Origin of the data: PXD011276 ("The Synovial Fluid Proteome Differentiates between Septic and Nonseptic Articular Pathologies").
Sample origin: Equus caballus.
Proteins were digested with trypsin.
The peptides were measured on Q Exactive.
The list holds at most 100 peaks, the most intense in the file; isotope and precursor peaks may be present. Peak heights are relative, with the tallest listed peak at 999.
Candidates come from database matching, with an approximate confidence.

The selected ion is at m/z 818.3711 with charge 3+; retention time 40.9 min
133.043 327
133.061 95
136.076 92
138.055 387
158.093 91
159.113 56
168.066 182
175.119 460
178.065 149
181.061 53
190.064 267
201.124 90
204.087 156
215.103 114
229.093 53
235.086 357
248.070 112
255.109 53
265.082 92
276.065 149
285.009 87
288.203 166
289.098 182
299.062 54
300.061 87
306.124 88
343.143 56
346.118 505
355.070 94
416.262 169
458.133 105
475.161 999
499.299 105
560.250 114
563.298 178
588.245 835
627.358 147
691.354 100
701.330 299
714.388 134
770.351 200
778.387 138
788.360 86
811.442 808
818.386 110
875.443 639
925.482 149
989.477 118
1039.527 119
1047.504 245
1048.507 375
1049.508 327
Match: (+57.02)-C(+57.02)QEILSVDC(+57.02)STNNPSQM(+15.99)QLR
Certainty: likely
Measured neutral mass: 2452.091 Da
Matched peaks: 133.043 -> Imm-C(cam) | 158.093 -> y1-NH3 | 175.119 -> y1 | 190.064 -> a1 | 201.124 -> internal LS | 215.103 -> internal VD | 229.093 -> internal NN | 248.070 -> internal C(+57.02)S | 276.065 -> internal DC(+57.02) | 288.203 -> y2 | 346.118 -> b2 | 416.262 -> y3 | 458.133 -> b3-NH3 | 475.161 -> b3 | 499.299 -> y4-CH4SO | 560.250 -> a4 | 563.298 -> y4 | 588.245 -> b4 | 627.358 -> y5-CH4SO | 691.354 -> y5 | 701.330 -> b5 | 714.388 -> y6-CH4SO | 770.351 -> b6-H2O | 778.387 -> y6 | 788.360 -> b6 | 811.442 -> y7-CH4SO | 875.443 -> y7 | 925.482 -> y8-CH4SO | 989.477 -> y8 | 1039.527 -> y9-CH4SO